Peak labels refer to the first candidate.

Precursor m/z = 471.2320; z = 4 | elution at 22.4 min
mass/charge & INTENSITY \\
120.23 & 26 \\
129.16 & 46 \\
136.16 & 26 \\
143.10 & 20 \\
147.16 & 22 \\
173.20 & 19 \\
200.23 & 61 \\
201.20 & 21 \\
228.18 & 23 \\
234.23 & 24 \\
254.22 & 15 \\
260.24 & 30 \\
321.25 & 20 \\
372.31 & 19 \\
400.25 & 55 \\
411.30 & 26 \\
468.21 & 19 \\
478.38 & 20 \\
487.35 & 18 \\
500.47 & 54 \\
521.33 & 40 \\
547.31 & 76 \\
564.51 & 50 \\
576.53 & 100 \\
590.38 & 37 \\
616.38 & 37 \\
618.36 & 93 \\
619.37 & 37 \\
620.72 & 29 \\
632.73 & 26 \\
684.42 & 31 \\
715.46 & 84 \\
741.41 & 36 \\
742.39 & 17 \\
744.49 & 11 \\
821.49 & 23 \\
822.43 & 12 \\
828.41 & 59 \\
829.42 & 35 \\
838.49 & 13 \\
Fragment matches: 147.16 [y1 +K] | 234.23 [y2 +S] | 321.25 [y3 +S] | 521.33 [y5 +SL] | 684.42 [y6 +Y] | 821.49 [y7 +H] | 411.30 [y7++] | 576.53 [y10++ +SNE] | 632.73 [y11++ +L] | 400.25 [b3 +NRE] | 547.31 [b4 +F] | 618.36 [b5 +A] | 129.16 [y1-H2O] | 254.22 [b2-NH3] | 372.31 [a3] | 590.38 [y15+++ or a5] | 120.23 [imm F] | 136.16 [imm Y] | 619.37 [b5 iso1] | 822.43 [y7 iso1]
Best match: NREFALSNEHYSLSSK
Est. probability: 99%
Other contenders: none
Mods: none; Molecular formula: C81H124N24O28; Cleavages seen: 10 of 15; Residues the ladder does not order: N1-E3, S7-E9, S12-L13

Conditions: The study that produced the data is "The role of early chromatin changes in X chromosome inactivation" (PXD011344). The sample originates from Mus musculus. Nuclear extracts, anti-FLAG M2 magnetic bead IP, on-bead trypsin/LysC digestion, C18 StageTip desalting; nano-LC on 50 cm C18 column, 100 min gradient, Orbitrap Fusion with HCD fragmentation and ion trap MS2; label-free quantification. Sample details: strain: TX1072 female embryonic stem cell line or derived clone; material: embryonic stem cell nuclear extract; extract: anti-FLAG immunoprecipitation, on-bead digest. Proteolysis was carried out with trypsin. Instrument used: Orbitrap Fusion. Fragmentation used: HCD. Fragment tolerance: 0.5 m/z.